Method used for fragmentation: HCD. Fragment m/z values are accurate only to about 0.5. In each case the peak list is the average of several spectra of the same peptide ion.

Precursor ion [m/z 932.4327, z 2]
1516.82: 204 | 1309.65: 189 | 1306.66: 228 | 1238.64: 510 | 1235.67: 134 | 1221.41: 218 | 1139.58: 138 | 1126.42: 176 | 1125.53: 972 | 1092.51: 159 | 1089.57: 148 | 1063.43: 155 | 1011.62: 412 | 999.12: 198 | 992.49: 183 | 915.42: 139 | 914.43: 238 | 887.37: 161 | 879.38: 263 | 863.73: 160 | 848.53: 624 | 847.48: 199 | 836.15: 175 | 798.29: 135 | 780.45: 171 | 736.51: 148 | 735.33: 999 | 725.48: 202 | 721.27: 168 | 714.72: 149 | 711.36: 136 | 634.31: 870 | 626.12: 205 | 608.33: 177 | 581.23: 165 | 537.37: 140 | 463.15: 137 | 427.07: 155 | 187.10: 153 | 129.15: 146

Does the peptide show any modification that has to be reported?
No, there is none to report.

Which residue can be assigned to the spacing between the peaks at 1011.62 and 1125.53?
The peaks are 113.91 apart, matching asparagine (N) with residue mass 114.04.

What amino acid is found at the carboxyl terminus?
Arginine, symbol R.

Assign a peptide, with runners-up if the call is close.
SMEDYINYITPQFSR
P(correct): 0.99

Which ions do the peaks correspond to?
b4 = 463.15, y4 = 537.37, b5-H2O = 608.33, b5 = 626.12, y5 = 634.31, a6 = 711.36, b6-H2O = 721.27, y6 = 735.33, y6 M+1 = 736.51, y7 = 848.53, y8 = 1011.62, y9 = 1125.53, y9 M+1 = 1126.42, y10 = 1238.64, b11-H2O = 1309.65, y12 = 1516.82

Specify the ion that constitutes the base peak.
The peak at m/z 735.33 comes from y6, that is, the last 6 residues (TPQFSR), charge 1+.